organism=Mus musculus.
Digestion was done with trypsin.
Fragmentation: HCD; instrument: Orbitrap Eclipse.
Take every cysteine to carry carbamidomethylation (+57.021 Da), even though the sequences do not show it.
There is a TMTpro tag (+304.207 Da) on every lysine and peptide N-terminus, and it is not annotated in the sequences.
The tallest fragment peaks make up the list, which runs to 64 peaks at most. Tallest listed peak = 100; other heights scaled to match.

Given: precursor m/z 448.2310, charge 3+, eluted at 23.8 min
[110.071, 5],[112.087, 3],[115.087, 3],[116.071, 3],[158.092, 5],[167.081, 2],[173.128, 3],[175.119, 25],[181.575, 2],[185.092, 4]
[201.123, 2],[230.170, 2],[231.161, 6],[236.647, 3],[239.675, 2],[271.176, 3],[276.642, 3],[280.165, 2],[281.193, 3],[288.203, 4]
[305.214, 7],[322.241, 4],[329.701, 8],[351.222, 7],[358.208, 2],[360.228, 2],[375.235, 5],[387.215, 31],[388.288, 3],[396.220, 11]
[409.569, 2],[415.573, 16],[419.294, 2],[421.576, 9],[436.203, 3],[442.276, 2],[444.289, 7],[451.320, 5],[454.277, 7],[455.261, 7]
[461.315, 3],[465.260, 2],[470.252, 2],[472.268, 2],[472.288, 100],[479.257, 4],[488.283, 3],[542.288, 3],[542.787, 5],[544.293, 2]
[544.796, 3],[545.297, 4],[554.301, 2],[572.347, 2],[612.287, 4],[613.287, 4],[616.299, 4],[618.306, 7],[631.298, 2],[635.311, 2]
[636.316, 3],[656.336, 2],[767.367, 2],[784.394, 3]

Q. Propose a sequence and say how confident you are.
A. RQS[Phospho]DPSIR, 99%

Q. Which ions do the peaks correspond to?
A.
* 472.288 = y4
* 387.215 = b4-H3PO4 2+
* 175.119 = y1
* 415.573 = p-H3PO4 3+
* 329.701 = b3-H3PO4 2+
* 455.261 = y4-NH3
* 305.214 = intact tag
* 454.277 = y4-H2O
* 231.161 = b1 2+
* 158.092 = y1-NH3
* 375.235 = y3
* 479.257 = b6-H3PO4 2+
* 288.203 = y2
* 185.092 = internal-PS
* 112.087 = immonium R-NH3
* 784.394 = y7-H3PO4
* 173.128 = internal-SI-CO
* 236.647 = y4 2+
* 271.176 = y2-NH3
* 461.315 = b1
* 436.203 = b4 2+
* 358.208 = y3-NH3
* 167.081 = internal-PS-H2O
* 656.336 = y6-H3PO4
* 201.123 = internal-SI
* 572.347 = b2-NH3

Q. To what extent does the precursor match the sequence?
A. The computed m/z is 448.2315; the error is therefore -1.1 ppm.